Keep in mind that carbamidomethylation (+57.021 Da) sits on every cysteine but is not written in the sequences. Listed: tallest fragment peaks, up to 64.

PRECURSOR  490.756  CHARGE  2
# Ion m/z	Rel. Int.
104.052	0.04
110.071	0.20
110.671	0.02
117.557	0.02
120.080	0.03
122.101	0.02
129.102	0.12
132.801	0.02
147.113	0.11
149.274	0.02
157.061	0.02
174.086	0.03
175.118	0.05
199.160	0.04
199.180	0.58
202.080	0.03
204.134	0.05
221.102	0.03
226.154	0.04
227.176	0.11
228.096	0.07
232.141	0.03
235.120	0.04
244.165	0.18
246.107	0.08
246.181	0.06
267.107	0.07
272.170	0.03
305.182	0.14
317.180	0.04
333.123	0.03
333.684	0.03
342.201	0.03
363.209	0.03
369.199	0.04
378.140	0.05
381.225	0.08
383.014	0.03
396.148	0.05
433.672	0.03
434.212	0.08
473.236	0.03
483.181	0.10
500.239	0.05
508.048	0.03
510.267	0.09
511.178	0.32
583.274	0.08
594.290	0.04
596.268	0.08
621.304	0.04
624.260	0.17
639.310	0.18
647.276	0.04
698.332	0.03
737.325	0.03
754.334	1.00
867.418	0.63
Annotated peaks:
147.113 y1
244.165 y2
381.225 y3
510.267 y4
639.310 y5
754.334 y6
867.418 y7
434.212 y7²⁺
227.176 b2
342.201 b3
129.102 y1-H2O
226.154 y2-H2O
621.304 y5-H2O
199.180 a2
235.120 int. HP
267.107 int. EH
378.140 int. EEH-H2O
396.148 int. EEH
511.178 int. DEEH
110.071 Imm-H
Peptide call: ILDEEHPK
ID confidence: high, 99%
Other candidates: none close
PTMs: none
Calculated monoisotopic mass: 979.4975 Da
Explained intensity: 70%
Bonds covered: 7 of 7
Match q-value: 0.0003
Observed mass: 979.497 Da
Stretches of unproven order: none

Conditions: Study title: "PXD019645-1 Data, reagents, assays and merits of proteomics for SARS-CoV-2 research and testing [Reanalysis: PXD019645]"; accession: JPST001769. Enzyme used for proteolysis: trypsin. Acquired on Orbitrap Fusion Lumos.